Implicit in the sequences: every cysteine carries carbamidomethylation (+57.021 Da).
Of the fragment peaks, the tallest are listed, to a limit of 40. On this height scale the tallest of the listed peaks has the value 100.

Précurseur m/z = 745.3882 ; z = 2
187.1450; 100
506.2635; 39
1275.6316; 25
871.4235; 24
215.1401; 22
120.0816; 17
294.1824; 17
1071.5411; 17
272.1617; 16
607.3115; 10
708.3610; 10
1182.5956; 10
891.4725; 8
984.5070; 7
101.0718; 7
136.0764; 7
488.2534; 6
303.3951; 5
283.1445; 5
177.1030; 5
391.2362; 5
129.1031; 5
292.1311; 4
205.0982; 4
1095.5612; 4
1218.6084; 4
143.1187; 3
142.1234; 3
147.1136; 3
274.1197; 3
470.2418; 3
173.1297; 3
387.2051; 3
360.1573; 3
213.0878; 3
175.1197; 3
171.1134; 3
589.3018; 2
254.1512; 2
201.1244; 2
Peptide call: TIGFSIYTTPDFK [secure, 99%]
Modified residues: none
Formula: C71H104N14O21
Precursor mass error: +7.9 ppm
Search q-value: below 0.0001
Protein: glycerol kinase (Gk2, Q961K9)
Protein positions: 42-54
Precursor neutral mass: 1488.762 Da
Ions assigned:
ion	m/z
imm. F	120.0816
y1-H2O	129.1031
imm. Y	136.0764
internal IG-CO	143.1187
y1	147.1136
internal IG	171.1134
internal SI-CO	173.1297
internal GF-CO	177.1030
a2	187.1450
internal SI	201.1244
internal GF	205.0982
internal PD	213.0878
b2	215.1401
b3-H2O	254.1512
b3	272.1617
internal GFS-H2O	274.1197
internal GFS	292.1311
y2	294.1824
internal PDF	360.1573
b5-H2O	488.2534
b5	506.2635
y5-H2O	589.3018
y5	607.3115
y6	708.3610
y7	871.4235
b9	984.5070
y9	1071.5411
y10	1218.6084
y11	1275.6316

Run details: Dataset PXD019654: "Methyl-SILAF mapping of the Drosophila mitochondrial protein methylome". organism=Drosophila melanogaster. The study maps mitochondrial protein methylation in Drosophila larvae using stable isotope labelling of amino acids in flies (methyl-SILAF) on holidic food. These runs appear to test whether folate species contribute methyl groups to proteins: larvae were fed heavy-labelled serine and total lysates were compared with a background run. Cleaved with trypsin. Frag. method: HCD.